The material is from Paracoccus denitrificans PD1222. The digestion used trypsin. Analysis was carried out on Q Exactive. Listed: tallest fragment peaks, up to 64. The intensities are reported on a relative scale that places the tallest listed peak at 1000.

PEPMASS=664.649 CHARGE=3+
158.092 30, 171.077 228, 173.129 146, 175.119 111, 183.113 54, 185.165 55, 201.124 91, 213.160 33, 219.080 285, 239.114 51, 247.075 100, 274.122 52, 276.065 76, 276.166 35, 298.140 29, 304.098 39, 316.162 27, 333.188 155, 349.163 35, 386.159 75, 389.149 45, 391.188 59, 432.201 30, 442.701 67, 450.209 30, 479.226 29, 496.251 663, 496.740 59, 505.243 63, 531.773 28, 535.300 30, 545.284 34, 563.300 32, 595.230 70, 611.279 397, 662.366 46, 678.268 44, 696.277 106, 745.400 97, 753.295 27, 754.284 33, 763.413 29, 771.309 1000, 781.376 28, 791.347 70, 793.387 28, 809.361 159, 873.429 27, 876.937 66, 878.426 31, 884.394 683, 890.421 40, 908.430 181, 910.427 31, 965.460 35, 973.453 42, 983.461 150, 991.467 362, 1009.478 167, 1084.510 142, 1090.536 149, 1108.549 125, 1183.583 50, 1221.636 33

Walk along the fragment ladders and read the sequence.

The uncharged mass of the precursor at m/z 664.649 (3+) is 1990.925 Da.

y ions, from the C-terminus, starting at water plus a proton (19.018):
y1 175.119: +156.101 = R
y2 276.166: +101.047 = T
y3 333.188: +57.022 = G
y4 496.251: +163.063 = Y
y5 611.279: +115.028 = D
y6 771.309: +160.030 = C(+57.02)
y7 884.394: +113.085 = L/I
y8 983.461: +99.067 = V
y9 1084.510: +101.049 = T
y10 1183.583: +99.073 = V
From the final y ion to the whole peptide (MH+): 808.35 = unidentified residues

Take a proton (1.007) as the start and read the b series from the N-terminus:
b2 247.075: +246.068 = a gap (could be D + M, in either order)
b3 304.098: +57.023 = G
b? 595.230: +291.132 = a gap (could be Q + Y, in either order)
b? 696.277: +101.047 = T
b? 809.361: +113.084 = L/I
b? 908.430: +99.069 = V
b? 1009.478: +101.048 = T
b? 1108.549: +99.071 = V
b? 1221.636: +113.087 = L/I

Combined: <246.068>G<291.132>TLVTVLC[+57.0215]DYGTR. These steps give only the mass of each gap. Each L may be isoleucine.

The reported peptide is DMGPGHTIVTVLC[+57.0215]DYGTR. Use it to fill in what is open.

Gap 246.068 -> DM (246.067)
Gap 291.132 -> PGH (291.133)
Total: 1990.924 Da calculated, 1990.925 Da from the precursor.

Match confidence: almost certain
Peaks accounted for:
m/z 175.119: y1
m/z 276.166: y2
m/z 333.188: y3
m/z 496.251: y4
m/z 611.279: y5
m/z 771.309: y6
m/z 386.159: y6^2
m/z 884.394: y7
m/z 442.701: y7^2
m/z 983.461: y8
m/z 1084.510: y9
m/z 1183.583: y10
m/z 873.429: y16^2
m/z 247.075: b2
m/z 304.098: b3
m/z 595.230: b6
m/z 696.277: b7
m/z 809.361: b8
m/z 908.430: b9
m/z 1009.478: b10
m/z 505.243: b10^2
m/z 1108.549: b11
m/z 1221.636: b12
m/z 158.092: y1-17
m/z 316.162: y3-17
m/z 479.226: y4-17
m/z 753.295: y6-18
m/z 754.284: y6-17
m/z 965.460: y8-18
m/z 678.268: b7-18
m/z 791.347: b8-18
m/z 890.421: b9-18
m/z 991.467: b10-18
m/z 1090.536: b11-18
m/z 219.080: a2
m/z 173.129: internal VT-28
m/z 183.113: internal VT-18
m/z 185.165: internal IV-28
m/z 201.124: internal VT
m/z 213.160: internal IV
m/z 239.114: internal HT
m/z 274.122: internal LC[+57.0215]
m/z 276.065: internal C[+57.0215]D
m/z 349.163: internal GPGH
m/z 389.149: internal LC[+57.0215]D